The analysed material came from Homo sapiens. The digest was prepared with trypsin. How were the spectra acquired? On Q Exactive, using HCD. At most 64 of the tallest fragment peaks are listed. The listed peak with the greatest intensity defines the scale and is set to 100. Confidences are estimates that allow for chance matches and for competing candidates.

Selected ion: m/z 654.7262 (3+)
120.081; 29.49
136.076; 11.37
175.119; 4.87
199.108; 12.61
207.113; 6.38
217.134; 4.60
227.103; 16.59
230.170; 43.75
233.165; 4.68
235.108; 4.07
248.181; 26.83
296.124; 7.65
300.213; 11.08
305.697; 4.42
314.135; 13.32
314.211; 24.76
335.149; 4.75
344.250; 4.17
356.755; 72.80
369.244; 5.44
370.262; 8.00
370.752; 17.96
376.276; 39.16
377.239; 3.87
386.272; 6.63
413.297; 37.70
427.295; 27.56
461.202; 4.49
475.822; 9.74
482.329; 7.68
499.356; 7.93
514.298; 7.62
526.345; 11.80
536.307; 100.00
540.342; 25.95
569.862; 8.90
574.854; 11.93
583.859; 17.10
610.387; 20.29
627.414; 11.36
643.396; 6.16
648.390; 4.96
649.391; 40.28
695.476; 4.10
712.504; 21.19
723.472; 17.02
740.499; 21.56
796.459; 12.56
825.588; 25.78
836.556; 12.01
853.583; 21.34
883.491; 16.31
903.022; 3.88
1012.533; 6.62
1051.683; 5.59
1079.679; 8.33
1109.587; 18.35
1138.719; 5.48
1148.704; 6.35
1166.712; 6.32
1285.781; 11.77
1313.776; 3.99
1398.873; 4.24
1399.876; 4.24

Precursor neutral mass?
1961.157 Da, the result of (m/z minus 1.00728) times 3.

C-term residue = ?
K, lysine.

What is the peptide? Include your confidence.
{"[+229.1629]-RLQLLPESFIC[+57.0215]K[+229.1629]": "99%"}

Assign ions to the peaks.
- 120.081: imm F
- 199.108: int. PE-CO
- 207.113: int. SF-CO
- 227.103: int. PE
- 230.170: tag ion
- 235.108: int. SF
- 296.124: int. PES-H2O
- 305.697: b3-NH3^2+
- 314.135: int. PES
- 314.211: b3^2+
- 370.752: b4^2+
- 376.276: y1
- 386.272: b1
- 427.295: b5^2+
- 461.202: int. PESF
- 475.822: b6^2+
- 482.329: b2-NH3
- 499.356: b2
- 536.307: y2
- 540.342: b7^2+
- 574.854: b8-H2O^2+
- 583.859: b8^2+
- 610.387: b3-NH3
- 627.414: b3
- 648.390: b9-H2O^2+
- 649.391: y3
- 712.504: a4
- 723.472: b4-NH3
- 740.499: b4
- 796.459: y4
- 825.588: a5
- 836.556: b5-NH3
- 853.583: b5
- 883.491: y5
- 1012.533: y6
- 1051.683: a7
- 1079.679: b7
- 1109.587: y7
- 1138.719: a8
- 1148.704: b8-H2O
- 1166.712: b8
- 1285.781: a9
- 1313.776: b9

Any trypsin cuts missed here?
n = 1; after R1.

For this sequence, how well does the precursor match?
From the calculated m/z, 654.7252, an error of +1.5 ppm follows.

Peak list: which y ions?
y1, y2, y3, y4, y5, y6 and y7.